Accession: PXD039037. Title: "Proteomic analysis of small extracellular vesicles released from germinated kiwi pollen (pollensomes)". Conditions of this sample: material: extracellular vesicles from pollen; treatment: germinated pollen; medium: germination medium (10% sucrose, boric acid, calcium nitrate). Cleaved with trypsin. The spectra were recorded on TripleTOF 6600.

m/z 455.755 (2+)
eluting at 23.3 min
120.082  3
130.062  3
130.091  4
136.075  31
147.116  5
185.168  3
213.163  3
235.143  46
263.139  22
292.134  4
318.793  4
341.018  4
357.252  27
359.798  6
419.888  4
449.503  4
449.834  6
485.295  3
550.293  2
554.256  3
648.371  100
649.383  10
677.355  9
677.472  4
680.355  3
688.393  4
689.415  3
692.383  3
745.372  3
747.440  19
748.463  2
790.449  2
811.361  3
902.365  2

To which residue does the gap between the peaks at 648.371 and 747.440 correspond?
The spacing of 99.069 matches valine (V), whose residue mass is 99.068.

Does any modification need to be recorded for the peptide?
No, there is none to report.

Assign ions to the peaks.
136.075 Imm-Y
235.143 a2
263.139 b2
357.252 y3
554.256 b4
648.371 y5
747.440 y6

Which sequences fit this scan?
YVYQPIK
Posterior probability: 90%
Alternative assignments: n/a